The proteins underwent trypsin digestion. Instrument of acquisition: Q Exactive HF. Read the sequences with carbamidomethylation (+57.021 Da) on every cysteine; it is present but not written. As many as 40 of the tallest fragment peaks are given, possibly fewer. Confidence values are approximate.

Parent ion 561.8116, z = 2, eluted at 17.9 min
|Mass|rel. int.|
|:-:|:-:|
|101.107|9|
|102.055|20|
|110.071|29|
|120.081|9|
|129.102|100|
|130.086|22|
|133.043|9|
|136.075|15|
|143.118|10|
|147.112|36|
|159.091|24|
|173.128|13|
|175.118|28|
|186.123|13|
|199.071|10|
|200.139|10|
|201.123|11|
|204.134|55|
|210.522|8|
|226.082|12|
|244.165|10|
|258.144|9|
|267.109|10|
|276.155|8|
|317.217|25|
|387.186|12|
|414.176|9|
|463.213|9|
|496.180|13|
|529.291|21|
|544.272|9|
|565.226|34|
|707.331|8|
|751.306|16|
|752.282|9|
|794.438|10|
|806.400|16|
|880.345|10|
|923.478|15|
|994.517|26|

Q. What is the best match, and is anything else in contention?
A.
1) KAEYQSVLGK	0.99

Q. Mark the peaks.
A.
101.107 → a1
102.055 → immonium E
129.102 → y1-H2O
130.086 → y1-NH3
136.075 → immonium Y
147.112 → y1
186.123 → y2-H2O
200.139 → b2
204.134 → y2
317.217 → y3
707.331 → b6
794.438 → y7
806.400 → b7
923.478 → y8
994.517 → y9

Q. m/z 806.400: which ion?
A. The peak at m/z 806.400 is the ion b7, which here means the first 7 residues (KAEYQSV), charge 1+.

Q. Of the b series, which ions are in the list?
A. b2, b6 and b7.

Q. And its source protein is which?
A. Glycine--tRNA ligase (LOC116287542, A0A6P8H396, Actinia tenebrosa), residues 240 to 249.